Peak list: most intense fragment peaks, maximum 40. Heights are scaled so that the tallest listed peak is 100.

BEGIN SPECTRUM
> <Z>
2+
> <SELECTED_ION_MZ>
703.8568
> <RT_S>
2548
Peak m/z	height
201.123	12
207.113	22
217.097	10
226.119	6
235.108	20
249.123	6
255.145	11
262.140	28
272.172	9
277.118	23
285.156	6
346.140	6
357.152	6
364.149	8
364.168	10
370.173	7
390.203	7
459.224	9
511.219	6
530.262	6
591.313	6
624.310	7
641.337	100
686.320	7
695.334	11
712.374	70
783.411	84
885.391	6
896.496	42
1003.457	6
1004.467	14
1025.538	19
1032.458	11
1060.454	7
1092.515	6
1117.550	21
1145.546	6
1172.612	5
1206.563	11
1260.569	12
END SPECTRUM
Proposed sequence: FSFELAAPTGNPR
Match confidence: very strong
Mods: none; Formula: C64H95N17O19; Calculated mass: 1405.6990 Da; Precursor error: +0.0 ppm; Bond coverage: 7 of 12; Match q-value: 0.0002; From protein: Peptide ABC transporter, periplasmic peptide-binding protein, putative (CT1420, Q8KCJ8); Organism: Chlorobaculum tepidum; Observed mass: 1405.699 Da; Stretches of unproven order: F1-S2, P8-N11, P12-R13
Annotated peaks: [(641.337, "y6"), (783.411, "y8"), (712.374, "y7"), (896.496, "y9"), (277.118, "int. FE"), (207.113, "a2"), (235.108, "b2"), (1025.538, "y10"), (695.334, "b6"), (255.145, "y2-NH3"), (364.168, "b3-H2O"), (217.097, "b2-H2O"), (272.172, "y2"), (364.149, "int. SFE"), (390.203, "int. FEL"), (370.173, "int. PTGN"), (249.123, "int. FE-CO"), (346.140, "int. SFE-H2O"), (511.219, "b4"), (1172.612, "y11")]

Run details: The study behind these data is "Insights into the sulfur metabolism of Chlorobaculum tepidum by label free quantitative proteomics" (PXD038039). The sample comes from Chlorobaculum tepidum TLS. Conditions of this sample: material: extracellular sulfur globules; time: 40 hours post incubation. Protein digestion was performed with trypsin. Fragmentation technique: HCD.